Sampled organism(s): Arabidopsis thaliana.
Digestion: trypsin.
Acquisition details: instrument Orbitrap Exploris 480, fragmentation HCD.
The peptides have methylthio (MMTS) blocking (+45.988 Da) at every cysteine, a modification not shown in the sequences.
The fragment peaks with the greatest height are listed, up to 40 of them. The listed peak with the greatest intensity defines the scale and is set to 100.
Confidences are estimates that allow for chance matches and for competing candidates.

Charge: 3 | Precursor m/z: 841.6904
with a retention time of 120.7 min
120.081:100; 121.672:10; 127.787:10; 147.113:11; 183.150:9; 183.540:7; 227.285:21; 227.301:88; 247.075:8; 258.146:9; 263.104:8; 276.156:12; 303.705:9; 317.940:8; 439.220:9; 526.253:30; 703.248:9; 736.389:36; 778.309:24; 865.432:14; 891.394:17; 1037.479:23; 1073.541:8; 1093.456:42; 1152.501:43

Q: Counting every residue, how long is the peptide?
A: Peptide length = 22 residues.

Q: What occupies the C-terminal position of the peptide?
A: Residue: lysine (K).

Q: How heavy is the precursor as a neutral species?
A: Subtract 1.00728 from the m/z and multiply the result by 3: 2522.049 Da.

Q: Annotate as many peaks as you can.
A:
y1 +K 147.113
y2 +E 276.156
y3 +Y 439.220
y4 +S 526.253
y6 +PI 736.389
y7 +E 865.432
y9 +GD 1037.479
y10 +D 1152.501
b7 778.309
b8 +L 891.394
b10 +SD 1093.456
y2-H2O 258.146
internal DM 247.075
internal FD 263.104
imm. F 120.081

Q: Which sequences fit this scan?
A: APTFDMDLSDFMDGDEPISYEK
Assignment confidence: 99%